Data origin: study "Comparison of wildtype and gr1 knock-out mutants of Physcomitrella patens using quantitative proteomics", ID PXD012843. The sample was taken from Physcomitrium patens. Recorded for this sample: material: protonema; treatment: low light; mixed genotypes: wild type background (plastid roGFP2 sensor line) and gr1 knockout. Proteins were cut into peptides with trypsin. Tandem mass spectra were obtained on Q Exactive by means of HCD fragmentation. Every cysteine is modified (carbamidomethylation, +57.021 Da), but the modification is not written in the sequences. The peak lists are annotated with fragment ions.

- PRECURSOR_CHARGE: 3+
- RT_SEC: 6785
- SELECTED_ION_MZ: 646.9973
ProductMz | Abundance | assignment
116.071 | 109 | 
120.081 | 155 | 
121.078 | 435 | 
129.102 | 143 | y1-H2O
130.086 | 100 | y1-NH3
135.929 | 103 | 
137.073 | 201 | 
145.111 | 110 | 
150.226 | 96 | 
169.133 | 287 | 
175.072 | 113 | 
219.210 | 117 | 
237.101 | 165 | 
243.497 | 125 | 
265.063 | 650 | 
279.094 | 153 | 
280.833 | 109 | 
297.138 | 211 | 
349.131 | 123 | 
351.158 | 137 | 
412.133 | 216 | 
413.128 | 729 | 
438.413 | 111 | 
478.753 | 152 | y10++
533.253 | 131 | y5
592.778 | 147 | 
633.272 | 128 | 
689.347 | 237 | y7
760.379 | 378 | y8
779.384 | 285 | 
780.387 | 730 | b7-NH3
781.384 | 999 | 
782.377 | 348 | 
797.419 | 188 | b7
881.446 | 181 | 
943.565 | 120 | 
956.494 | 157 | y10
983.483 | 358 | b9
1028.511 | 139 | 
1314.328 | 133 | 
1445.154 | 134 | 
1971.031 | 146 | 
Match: RPEDLSVADPVAGVGAEEK, probable, 90%
Mods: none; Elemental formula: C82H135N23O31; Precursor mass error: +0.3 ppm; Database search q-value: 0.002; Protein: IAA-alanine resistance protein 1 (LOC112289773, A0A2K1JS15); Position in protein: 89-107; Observed mass: 1937.970 Da; Order taken from the database: R1-V7, A8-D9, P10-V11, G13-V14, G15-K19